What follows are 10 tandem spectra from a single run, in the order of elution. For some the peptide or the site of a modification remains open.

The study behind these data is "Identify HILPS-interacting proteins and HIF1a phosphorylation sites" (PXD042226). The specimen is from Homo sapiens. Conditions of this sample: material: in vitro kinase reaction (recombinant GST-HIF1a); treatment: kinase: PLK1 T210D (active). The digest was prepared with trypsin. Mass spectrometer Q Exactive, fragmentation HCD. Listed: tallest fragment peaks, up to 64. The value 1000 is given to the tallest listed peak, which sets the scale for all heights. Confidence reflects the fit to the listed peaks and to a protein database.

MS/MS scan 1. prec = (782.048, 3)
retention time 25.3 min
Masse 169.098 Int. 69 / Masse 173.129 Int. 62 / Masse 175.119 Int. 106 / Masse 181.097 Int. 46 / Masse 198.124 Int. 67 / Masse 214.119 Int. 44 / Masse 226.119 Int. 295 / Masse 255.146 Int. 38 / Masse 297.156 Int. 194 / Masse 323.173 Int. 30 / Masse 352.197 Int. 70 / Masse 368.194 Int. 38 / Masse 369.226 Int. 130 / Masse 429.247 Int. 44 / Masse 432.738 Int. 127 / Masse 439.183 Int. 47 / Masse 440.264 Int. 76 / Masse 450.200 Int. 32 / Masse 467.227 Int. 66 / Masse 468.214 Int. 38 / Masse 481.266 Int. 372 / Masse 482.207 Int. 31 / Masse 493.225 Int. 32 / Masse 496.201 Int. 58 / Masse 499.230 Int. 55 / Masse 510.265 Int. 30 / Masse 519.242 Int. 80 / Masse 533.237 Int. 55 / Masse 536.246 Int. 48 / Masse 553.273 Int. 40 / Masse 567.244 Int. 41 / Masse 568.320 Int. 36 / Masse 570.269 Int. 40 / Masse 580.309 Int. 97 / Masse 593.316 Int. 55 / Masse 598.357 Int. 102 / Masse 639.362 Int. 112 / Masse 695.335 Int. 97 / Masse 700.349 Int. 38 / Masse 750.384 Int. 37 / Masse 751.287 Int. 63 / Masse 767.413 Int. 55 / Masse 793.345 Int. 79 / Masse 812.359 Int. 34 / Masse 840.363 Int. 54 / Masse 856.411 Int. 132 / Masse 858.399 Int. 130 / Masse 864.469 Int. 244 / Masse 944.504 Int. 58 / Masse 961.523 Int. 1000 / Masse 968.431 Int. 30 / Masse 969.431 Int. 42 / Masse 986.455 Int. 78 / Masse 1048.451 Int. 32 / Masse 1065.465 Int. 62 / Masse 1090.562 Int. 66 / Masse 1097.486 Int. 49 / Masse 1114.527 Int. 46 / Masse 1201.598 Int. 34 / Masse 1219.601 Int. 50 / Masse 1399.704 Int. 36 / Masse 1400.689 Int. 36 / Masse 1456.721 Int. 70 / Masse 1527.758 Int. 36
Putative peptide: (+57.02)-AAAPQAWAGPM(+15.99)EEPPQAQAPPR [long shot]; or (+57.02)-AAAPQAW(+15.99)AGPMEEPPQAQAPPR [long shot]
Labelled peaks, assuming the first: 175.119: y1, 369.226: y3, 440.264: y4, 568.320: y5, 639.362: y6, 767.413: y7, 864.469: y8, 432.738: y8^2, 961.523: y9, 481.266: y9^2, 1090.562: y10, 1219.601: y11, 368.194: b4, 255.146: y2-17, 352.197: y3-17, 750.384: y7-17, 944.504: y9-17, 1201.598: y11-18, 1399.704: y13-64, 1456.721: y14-64, 1527.758: y15-64, 169.098: int. AP, 198.124: int. PQ-28, 226.119: int. PQ, 297.156: int. APQ, 323.173: int. PPQ

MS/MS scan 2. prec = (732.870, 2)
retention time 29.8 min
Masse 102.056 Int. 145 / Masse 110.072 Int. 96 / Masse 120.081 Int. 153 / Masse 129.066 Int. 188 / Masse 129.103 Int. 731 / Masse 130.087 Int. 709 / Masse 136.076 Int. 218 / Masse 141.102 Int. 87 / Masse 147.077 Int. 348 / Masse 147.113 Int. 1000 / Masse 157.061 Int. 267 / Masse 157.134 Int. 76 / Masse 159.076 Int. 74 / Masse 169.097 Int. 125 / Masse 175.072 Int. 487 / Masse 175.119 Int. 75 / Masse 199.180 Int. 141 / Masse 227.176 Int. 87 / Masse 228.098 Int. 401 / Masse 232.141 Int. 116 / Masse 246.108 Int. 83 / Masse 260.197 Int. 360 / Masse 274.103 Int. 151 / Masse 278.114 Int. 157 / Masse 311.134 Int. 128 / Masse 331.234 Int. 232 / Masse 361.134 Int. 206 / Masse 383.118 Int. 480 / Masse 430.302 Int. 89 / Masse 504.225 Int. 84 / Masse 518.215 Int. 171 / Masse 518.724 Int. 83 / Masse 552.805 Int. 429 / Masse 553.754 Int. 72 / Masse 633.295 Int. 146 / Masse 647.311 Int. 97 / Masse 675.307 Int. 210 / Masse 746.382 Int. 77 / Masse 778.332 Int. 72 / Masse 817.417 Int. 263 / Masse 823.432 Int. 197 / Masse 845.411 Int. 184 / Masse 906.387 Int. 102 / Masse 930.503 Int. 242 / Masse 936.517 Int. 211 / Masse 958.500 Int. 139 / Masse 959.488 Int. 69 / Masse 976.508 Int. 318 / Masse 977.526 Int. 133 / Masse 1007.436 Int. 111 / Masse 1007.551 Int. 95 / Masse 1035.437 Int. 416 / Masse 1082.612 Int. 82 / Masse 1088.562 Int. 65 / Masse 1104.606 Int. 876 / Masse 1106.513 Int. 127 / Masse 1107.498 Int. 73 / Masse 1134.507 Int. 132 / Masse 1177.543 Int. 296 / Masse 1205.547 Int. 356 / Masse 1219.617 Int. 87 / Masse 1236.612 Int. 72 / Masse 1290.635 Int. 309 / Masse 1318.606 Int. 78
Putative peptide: not identified

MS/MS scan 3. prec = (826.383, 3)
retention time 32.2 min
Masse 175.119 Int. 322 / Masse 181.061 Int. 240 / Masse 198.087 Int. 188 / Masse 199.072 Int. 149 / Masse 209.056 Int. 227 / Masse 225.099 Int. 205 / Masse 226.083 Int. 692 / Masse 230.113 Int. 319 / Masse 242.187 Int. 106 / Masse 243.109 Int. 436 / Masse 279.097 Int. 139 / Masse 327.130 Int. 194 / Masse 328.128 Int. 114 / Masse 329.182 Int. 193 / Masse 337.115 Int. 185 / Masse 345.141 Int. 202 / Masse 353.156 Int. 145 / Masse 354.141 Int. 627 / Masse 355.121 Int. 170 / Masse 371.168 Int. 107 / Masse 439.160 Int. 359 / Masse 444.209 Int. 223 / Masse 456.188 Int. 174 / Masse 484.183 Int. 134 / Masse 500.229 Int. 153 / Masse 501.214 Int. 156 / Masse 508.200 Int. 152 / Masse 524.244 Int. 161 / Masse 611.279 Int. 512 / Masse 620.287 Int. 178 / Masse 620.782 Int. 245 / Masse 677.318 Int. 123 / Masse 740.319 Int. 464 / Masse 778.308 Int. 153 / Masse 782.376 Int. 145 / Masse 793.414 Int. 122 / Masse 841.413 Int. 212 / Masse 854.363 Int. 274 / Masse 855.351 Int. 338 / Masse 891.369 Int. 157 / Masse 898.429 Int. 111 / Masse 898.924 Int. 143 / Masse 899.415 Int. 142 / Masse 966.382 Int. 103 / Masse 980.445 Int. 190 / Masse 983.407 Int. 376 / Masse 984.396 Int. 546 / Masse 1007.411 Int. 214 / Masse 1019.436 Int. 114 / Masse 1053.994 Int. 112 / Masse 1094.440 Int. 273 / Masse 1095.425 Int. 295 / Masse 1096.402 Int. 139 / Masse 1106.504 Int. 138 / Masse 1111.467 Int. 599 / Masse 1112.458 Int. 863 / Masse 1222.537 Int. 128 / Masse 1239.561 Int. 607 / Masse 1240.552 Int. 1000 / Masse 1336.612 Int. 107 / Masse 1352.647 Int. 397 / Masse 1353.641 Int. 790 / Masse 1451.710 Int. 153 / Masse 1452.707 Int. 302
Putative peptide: QNQFYDTQVIKQEN(+0.98)ESGYER [very likely]
PTMs: deamidation on N14 | Theoretical neutral mass: 2476.1143 Da | Backbone bonds with an ion: 15 of 19 | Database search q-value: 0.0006 | Organism: Homo sapiens
Labelled peaks: 175.119: y1, 524.244: y4, 611.279: y5, 740.319: y6, 855.351: y7, 984.396: y8, 1112.458: y9, 1240.552: y10, 620.782: y10^2, 1353.641: y11, 677.318: y11^2, 1452.707: y12, 841.413: y14^2, 898.924: y15^2, 980.445: y16^2, 1053.994: y17^2, 243.109: b2, 371.168: b3, 966.382: y8-18, 484.183: y8-17^2, 1094.440: y9-18, 1095.425: y9-17, 1222.537: y10-18, 1336.612: y11-17, 782.376: y13-17^2, 225.099: b2-18, 226.083: b2-17, 353.156: b3-18, 354.141: b3-17, 500.229: b4-18, 501.214: b4-17, 778.308: b6-18, 1007.411: b8-18, 1106.504: b9-18, 230.113: int. TQ, 242.187: int. IK, 279.097: int. YD, 327.130: int. DTQ-18, 329.182: int. TQV, 345.141: int. DTQ, 444.209: int. DTQV

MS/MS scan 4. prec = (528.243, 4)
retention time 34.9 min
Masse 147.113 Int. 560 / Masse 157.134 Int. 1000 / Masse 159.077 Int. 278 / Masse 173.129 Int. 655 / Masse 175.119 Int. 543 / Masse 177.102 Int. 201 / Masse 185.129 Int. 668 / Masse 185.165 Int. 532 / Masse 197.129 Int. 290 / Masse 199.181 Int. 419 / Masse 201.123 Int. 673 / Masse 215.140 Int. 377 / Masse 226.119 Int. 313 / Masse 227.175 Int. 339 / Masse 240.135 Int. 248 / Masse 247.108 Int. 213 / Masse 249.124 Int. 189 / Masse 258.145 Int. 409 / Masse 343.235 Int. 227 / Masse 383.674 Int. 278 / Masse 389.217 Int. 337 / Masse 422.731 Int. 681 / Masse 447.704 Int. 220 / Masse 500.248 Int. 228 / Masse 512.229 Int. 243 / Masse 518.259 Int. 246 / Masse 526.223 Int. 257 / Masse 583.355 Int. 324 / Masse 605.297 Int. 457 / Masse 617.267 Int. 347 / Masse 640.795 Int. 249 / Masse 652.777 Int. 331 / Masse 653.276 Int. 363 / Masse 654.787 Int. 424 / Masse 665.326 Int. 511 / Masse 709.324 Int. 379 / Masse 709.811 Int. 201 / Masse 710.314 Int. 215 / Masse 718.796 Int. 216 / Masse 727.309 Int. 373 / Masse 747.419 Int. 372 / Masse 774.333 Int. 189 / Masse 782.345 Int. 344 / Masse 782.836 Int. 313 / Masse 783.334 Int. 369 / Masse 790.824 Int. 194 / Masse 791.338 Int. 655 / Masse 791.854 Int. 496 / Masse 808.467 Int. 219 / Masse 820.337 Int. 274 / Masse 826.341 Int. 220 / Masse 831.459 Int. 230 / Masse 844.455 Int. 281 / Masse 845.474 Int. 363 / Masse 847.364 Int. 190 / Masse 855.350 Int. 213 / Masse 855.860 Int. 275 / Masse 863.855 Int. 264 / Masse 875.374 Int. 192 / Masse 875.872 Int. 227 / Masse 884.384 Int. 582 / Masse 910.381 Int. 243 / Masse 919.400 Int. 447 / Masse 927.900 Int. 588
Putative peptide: LAASGEGGLQELSGHFENQK + a calcium ion in place of two protons (+37.947 Da) (site open) [toss-up]
Labelled peaks: 147.113: y1, 389.217: y3, 518.259: y4, 665.326: y5, 884.384: y16^2, 927.900: y17^2, 185.129: b2, 258.145: y2-17, 500.248: y4-18, 847.364: y15-17^2, 875.374: y16-18^2, 875.872: y16-17^2, 157.134: a2

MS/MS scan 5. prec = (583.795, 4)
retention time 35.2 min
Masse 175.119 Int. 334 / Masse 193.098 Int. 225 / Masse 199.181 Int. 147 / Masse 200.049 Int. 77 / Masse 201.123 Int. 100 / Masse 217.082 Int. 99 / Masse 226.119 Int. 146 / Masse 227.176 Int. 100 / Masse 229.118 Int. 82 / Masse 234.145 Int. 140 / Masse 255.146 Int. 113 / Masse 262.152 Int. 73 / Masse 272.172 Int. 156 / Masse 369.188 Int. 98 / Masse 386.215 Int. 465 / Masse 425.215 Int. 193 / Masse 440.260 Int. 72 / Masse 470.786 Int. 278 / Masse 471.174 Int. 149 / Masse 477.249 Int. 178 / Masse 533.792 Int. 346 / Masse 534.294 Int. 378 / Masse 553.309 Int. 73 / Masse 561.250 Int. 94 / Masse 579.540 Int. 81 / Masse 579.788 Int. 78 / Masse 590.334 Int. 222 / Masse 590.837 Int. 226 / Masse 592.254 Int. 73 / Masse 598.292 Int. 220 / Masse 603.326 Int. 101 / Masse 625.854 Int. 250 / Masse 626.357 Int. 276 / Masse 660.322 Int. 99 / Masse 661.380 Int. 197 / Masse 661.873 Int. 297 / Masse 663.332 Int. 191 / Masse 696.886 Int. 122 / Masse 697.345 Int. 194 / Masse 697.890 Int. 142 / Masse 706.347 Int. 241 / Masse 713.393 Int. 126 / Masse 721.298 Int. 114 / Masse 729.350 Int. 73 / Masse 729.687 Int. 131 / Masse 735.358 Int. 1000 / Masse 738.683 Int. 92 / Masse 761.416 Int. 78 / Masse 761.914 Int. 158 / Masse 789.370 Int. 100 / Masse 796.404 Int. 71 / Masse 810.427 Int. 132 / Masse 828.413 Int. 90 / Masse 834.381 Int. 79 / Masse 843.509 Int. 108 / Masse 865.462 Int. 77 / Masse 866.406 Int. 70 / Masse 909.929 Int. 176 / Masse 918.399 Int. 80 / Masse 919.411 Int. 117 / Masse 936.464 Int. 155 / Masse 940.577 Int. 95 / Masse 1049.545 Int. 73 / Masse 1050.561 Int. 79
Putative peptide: KSESEVEEAAAIIAQRPDNPR and a sodium ion in place of a proton (+21.982 Da), position not fixed by the fragments [very likely]
Organism: Homo sapiens
Labelled peaks: 175.119: y1, 272.172: y2, 386.215: y3, 598.292: y5, 477.249: y8^2, 533.792: y9^2, 590.334: y10^2, 625.854: y11^2, 696.886: y13^2, 761.416: y14^2, 663.332: y18^3, 706.347: y19^3, 735.358: y20^3, 561.250: b5, 660.322: b6, 255.146: y2-17, 369.188: y3-17, 936.464: y8-17, 1049.545: y9-17, 828.413: y15-17^2, 579.540: precursor-17^4, 199.181: int. II-28, 201.123: int. EV-28, 217.082: int. SE, 227.176: int. II, 229.118: int. EV, 534.294: y9^2 iso1, 579.788: precursor-17^4 iso1, 590.837: y10^2 iso1, 626.357: y11^2 iso1

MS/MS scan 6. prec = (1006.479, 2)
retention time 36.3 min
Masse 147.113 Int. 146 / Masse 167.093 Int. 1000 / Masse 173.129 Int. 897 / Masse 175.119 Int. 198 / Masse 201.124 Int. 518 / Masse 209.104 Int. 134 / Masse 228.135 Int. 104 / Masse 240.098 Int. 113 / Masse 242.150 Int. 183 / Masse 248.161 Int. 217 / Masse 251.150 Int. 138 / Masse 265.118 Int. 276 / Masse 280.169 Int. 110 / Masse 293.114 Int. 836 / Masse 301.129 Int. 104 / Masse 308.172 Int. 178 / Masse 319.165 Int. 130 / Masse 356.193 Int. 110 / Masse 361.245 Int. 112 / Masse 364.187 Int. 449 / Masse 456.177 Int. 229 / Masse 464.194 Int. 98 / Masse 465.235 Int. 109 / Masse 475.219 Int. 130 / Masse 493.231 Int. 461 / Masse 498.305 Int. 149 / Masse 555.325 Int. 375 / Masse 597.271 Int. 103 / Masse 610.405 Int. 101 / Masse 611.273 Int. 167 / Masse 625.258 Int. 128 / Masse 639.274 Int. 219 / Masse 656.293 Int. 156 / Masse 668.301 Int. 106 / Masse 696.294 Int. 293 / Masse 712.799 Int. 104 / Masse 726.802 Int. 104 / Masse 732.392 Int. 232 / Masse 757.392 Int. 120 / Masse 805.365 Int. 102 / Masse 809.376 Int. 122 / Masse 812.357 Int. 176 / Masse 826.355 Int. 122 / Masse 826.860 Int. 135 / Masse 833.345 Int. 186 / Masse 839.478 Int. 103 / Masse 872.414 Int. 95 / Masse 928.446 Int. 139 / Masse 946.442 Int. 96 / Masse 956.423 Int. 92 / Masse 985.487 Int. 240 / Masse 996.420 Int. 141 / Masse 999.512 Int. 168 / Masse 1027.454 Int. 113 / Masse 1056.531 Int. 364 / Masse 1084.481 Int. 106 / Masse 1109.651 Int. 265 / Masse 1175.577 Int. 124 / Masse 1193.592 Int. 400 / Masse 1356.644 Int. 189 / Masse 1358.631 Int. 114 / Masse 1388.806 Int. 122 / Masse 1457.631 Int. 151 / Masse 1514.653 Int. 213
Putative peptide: SIYEYYHALDSDH(+57.02)LTK [toss-up]; or SIYEYYHALDSD(+57.02)HLTK [long shot]
Labelled peaks, assuming the first: 147.113: y1, 248.161: y2, 361.245: y3, 555.325: y4, 757.392: y6, 872.414: y7, 985.487: y8, 1056.531: y9, 1193.592: y10, 1356.644: y11, 201.124: b2, 364.187: b3, 493.231: b4, 656.293: b5, 956.423: b7, 1027.454: b8, 1457.631: b12, 826.355: b13^2, 1175.577: y10-18, 475.219: b4-18, 173.129: a2, 465.235: a4, 209.104: int. HA, 265.118: int. YE-28, 293.114: int. YE, 301.129: int. YH, 308.172: int. H(+57.02)L, 456.177: int. YEY, 464.194: int. YYH, 826.860: b13^2 iso1

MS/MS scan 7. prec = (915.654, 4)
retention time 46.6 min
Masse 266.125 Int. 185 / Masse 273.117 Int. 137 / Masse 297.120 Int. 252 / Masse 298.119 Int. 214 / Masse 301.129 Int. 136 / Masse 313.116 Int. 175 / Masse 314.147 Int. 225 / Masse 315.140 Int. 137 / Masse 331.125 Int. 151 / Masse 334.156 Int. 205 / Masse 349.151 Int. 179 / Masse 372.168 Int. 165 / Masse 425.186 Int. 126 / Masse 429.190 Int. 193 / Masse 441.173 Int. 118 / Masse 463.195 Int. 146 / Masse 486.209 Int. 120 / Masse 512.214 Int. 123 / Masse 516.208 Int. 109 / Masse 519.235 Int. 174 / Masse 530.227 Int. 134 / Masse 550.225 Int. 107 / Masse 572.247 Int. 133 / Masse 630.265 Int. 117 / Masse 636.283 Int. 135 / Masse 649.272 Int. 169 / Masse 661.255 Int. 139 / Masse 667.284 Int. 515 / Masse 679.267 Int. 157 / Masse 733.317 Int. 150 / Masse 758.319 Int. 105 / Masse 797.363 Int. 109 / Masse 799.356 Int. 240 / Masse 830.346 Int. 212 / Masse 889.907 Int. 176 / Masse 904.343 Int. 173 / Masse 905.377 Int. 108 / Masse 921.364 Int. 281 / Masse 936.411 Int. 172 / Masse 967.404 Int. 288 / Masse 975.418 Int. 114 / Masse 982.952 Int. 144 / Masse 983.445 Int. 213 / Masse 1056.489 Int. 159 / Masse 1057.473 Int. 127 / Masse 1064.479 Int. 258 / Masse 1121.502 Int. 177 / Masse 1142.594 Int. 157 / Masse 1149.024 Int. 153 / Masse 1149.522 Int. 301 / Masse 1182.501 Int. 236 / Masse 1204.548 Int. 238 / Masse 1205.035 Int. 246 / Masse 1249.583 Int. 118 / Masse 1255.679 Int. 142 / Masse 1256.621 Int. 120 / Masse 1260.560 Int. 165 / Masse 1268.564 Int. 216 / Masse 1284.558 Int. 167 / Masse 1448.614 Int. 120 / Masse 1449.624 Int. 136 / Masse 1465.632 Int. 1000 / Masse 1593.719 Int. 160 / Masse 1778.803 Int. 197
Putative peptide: N(+0.98)QSQGYNQWQQGQFWGQKPWSQHYHQGYY [very likely]; or NQ(+0.98)SQGYNQWQQGQFWGQKPWSQHYHQGYY [long shot]
PTMs: deamidation on N1 | Theoretical neutral mass: 3658.5828 Da | Backbone bonds with an ion: 15 of 28 | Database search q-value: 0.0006 | Organism: Homo sapiens
Labelled peaks, assuming the first: 530.227: y4, 667.284: y5, 830.346: y6, 967.404: y7, 1182.501: y9, 1465.632: y11, 733.317: y11^2, 1593.719: y12, 797.363: y12^2, 1778.803: y14, 889.907: y14^2, 982.952: y15^2, 1056.489: y16^2, 1149.024: y18^2, 331.125: b3, 516.208: b5, 679.267: b6, 921.364: b8, 512.214: y4-18, 1448.614: y11-17, 1204.548: y19-17^2, 1268.564: y20-17^2, 313.116: b3-18, 441.173: b4-18, 661.255: b6-18, 904.343: b8-17, 266.125: int. QH, 301.129: int. HY, 314.147: int. QQG, 334.156: int. FW, 349.151: int. QGY, 372.168: int. WGQ, 429.190: int. NQW, 463.195: int. QGYN, 486.209: int. YHQG, 519.235: int. GQFW, 799.356: int. PWSQHY, 983.445: y15^2 iso1, 1149.522: y18^2 iso1, 1449.624: y11-17 iso1

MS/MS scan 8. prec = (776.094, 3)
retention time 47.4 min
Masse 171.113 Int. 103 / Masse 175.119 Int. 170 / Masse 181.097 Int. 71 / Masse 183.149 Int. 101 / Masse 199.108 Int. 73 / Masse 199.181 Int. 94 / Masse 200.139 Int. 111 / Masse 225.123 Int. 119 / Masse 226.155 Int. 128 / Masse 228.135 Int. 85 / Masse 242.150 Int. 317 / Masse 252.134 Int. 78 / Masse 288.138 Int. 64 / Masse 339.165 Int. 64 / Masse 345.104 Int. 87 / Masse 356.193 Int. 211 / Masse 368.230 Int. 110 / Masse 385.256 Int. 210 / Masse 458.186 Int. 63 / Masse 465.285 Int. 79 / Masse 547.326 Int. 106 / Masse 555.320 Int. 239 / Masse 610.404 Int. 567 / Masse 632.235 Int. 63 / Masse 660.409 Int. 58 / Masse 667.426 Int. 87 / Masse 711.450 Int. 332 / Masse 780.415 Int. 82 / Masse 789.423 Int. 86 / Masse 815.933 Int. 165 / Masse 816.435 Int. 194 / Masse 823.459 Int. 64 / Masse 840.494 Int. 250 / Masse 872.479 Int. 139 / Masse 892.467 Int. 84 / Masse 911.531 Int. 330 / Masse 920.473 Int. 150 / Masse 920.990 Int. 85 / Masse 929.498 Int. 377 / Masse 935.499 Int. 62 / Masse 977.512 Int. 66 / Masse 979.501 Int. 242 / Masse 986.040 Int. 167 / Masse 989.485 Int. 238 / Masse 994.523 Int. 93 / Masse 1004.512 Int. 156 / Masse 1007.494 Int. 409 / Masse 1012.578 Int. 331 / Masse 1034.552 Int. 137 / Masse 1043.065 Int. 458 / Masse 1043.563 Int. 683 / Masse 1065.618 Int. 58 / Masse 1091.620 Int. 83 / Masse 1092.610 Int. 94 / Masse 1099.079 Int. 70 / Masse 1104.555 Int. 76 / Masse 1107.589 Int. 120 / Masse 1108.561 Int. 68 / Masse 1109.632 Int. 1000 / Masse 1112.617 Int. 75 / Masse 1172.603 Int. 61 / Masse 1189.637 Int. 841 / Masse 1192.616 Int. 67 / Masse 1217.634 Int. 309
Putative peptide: unidentified

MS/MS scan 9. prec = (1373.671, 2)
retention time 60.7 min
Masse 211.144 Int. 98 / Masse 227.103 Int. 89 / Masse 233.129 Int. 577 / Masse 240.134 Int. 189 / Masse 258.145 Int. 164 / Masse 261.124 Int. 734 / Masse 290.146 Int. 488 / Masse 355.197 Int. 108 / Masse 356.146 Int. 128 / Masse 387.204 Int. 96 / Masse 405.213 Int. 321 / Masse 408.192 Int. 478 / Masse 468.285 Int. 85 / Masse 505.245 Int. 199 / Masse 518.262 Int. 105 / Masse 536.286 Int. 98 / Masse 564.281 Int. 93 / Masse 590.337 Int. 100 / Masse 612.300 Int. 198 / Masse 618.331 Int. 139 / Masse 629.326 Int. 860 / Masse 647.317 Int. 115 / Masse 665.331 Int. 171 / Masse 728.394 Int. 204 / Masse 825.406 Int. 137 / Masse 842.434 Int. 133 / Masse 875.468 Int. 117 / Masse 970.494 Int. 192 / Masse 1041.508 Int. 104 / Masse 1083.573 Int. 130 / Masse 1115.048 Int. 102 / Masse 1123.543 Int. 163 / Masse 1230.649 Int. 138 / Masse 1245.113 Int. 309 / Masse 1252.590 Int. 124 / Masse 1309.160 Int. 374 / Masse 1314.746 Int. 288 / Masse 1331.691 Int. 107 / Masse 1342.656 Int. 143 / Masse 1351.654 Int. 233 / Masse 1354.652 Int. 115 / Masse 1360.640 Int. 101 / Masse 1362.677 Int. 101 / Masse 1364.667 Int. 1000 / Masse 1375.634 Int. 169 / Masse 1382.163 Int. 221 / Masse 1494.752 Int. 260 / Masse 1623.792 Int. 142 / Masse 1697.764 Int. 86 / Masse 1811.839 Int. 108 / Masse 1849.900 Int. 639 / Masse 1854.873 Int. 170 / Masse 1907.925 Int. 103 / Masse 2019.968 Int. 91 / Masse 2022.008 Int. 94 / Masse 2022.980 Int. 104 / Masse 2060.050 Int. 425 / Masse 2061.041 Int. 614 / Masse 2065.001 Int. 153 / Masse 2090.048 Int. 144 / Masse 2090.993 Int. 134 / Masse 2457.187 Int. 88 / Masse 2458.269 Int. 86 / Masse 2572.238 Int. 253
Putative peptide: none found

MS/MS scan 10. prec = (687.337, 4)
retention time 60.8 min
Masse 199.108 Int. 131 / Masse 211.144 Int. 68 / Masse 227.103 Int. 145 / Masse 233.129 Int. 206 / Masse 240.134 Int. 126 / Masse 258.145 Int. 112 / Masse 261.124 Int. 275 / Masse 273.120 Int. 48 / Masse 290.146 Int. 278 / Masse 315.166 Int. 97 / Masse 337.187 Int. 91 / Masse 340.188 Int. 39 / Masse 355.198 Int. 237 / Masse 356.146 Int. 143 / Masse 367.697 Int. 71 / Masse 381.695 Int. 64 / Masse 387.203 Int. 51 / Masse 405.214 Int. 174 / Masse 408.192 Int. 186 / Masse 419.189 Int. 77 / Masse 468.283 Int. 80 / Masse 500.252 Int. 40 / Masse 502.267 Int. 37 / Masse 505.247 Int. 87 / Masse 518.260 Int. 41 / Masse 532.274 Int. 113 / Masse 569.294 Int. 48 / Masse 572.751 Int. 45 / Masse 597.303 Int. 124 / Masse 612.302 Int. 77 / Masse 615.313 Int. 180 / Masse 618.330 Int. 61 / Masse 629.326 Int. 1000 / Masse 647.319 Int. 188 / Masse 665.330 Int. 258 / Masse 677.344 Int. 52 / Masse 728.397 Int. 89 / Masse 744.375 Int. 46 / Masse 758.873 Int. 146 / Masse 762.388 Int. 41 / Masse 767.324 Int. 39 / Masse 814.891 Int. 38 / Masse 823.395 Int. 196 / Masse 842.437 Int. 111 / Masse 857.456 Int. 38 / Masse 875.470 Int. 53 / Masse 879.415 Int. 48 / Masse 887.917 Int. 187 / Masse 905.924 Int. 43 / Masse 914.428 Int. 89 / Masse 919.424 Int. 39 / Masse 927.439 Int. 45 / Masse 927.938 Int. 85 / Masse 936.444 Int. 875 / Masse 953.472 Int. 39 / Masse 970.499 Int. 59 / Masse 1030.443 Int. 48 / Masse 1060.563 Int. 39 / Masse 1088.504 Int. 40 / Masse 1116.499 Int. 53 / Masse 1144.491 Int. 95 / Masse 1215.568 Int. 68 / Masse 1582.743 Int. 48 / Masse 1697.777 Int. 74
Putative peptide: unknown